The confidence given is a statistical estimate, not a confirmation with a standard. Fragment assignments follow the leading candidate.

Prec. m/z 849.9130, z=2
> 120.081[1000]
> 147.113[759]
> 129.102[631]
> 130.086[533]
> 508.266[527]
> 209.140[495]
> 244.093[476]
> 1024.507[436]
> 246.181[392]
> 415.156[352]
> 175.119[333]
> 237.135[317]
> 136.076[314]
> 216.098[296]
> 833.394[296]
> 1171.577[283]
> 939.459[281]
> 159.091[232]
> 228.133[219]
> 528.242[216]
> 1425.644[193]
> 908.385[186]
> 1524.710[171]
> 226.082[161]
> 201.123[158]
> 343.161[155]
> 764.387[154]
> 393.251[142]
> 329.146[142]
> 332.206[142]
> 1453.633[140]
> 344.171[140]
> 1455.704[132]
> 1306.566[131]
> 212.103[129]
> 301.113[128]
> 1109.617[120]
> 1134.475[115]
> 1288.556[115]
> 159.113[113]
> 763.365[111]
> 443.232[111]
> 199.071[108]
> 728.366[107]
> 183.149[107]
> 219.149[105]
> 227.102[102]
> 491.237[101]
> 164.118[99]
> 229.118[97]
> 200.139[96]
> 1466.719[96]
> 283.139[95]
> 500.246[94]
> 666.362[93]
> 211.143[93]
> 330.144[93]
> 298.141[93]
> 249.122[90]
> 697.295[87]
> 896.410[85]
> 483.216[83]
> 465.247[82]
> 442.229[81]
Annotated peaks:
- F immonium, 120.08
- y1, 147.11
- y1-18, 129.10
- y1-17, 130.09
- b2, 244.09
- y9, 1024.51
- y2, 246.18
- b4, 415.16
- a2, 216.10
- y10, 1171.58
- NI internal, 228.13
- b5, 528.24
- a13, 1425.64
- b2-18, 226.08
- y3, 393.25
- b13, 1453.63
- b12, 1306.57
- PN internal, 212.10
- b3, 301.11
- b10, 1134.48
- b12-18, 1288.56
- y13(2+), 728.37
- NI-28 internal, 200.14
- a5, 500.25
- TF internal, 249.12
Interpretation: NEGNIFPNPEATFVK, carrying a sodium ion in place of a proton (+21.982 Da) at an undetermined site
Probability correct: 90%
Could also be: none close
Observed mass: 1697.811 Da

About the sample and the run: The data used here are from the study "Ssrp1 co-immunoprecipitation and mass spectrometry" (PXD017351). The biological material was derived from Mus musculus. Sample details: strain: E14 embryonic stem cells; material: cells; treatment: bait: 3HA-Ssrp1; extract: anti-HA immunoprecipitation. The peptides result from digestion with trypsin. MS instrument: Q Exactive | fragmentation: HCD.